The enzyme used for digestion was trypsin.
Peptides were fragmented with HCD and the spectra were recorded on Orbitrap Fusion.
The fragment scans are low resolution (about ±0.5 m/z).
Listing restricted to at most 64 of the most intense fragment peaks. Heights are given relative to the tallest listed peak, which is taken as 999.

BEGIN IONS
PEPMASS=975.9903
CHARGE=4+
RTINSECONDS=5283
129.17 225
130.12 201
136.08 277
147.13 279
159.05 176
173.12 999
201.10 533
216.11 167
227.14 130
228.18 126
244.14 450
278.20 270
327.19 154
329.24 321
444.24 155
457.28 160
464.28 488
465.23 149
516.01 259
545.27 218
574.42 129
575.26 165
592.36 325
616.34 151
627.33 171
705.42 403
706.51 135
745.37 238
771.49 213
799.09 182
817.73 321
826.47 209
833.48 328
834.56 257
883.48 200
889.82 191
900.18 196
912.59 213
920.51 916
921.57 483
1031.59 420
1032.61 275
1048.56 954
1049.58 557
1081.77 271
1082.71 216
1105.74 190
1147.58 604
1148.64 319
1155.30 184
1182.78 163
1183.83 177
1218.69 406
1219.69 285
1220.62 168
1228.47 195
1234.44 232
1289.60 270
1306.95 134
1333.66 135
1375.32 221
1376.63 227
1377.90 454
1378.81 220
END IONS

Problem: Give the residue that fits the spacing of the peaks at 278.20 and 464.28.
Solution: The gap comes to 186.08. The residue that fits is tryptophan (W), residue mass 186.08.

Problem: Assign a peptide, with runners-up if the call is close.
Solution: SLQDTAEVLSLENHPAKQTVEAYSAAVQSQLQWMK
Match confidence: 99%
Next best: none

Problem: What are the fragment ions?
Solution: 129.17 is y1-H2O, 136.08 is imm Y, 147.13 is y1, 159.05 is imm W, 173.12 is a2, 201.10 is b2, 278.20 is y2, 329.24 is b3, 444.24 is b4, 464.28 is y3, 465.23 is y3+i, 545.27 is b5, 575.26 is y4-NH3, 592.36 is y4, 616.34 is b6, 705.42 is y5, 706.51 is y5+i, 745.37 is b7, 826.47 is b8-H2O, 833.48 is y6, 920.51 is y7, 921.57 is y7+i, 1048.56 is y8, 1049.58 is y8+i, 1081.77 is b20^2, 1147.58 is y9, 1148.64 is y9+i, 1182.78 is y21^2, 1218.69 is y10, 1219.69 is y10+i, 1234.44 is y33^3, 1289.60 is y11, 1306.95 is b24^2, 1376.63 is y12, 1377.90 is b26^2

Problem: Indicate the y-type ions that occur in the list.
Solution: y1, y2, y3, y4, y5, y6, y7, y8, y9, y10, y11, y12, y21 and y33.

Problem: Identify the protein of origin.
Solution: Microtubule-actin cross-linking factor 1, isoforms 1/2/3/4 (Macf1, Q9QXZ0), residues 738 to 772.